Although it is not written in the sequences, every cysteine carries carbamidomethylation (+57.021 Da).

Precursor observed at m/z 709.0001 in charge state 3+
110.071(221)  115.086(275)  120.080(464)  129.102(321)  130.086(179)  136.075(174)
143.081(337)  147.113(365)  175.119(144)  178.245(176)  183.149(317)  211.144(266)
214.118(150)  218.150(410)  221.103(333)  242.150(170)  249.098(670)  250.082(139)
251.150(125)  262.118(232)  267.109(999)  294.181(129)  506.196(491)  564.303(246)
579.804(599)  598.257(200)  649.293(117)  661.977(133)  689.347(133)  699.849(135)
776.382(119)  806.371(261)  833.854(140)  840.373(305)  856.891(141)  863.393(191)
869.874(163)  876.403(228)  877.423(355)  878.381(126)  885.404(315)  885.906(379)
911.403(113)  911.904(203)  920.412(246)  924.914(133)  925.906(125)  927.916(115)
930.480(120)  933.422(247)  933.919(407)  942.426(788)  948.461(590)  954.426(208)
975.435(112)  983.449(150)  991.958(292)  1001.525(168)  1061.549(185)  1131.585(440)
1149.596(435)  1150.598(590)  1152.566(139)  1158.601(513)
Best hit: AAVNGTWGTDIALQENVEAK + a calcium ion in place of two protons (+37.947 Da) (site open)
Probability correct: 0.90
Marked peaks: [(147.11, "y1"), (218.15, "y2"), (689.35, "y6"), (930.48, "y8"), (1001.53, "y9"), (806.37, "y14^2+"), (856.89, "y15^2+"), (885.40, "y16^2+"), (942.43, "y17^2+"), (991.96, "y18^2+"), (143.08, "b2"), (242.15, "b3"), (129.10, "y1-H2O"), (130.09, "y1-NH3"), (876.40, "y16-H2O^2+"), (933.42, "y17-H2O^2+"), (933.92, "y17-NH3^2+"), (983.45, "y18-NH3^2+"), (115.09, "a2"), (885.91, "y16^2+ iso1")]

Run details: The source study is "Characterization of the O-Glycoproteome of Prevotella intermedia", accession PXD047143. The material is from Prevotella intermedia ATCC 25611 = DSM 20706. Conditions of this sample: strain: ATCC 25611. The peptides come from proteins digested with trypsin. Which instrument? Orbitrap Fusion Lumos.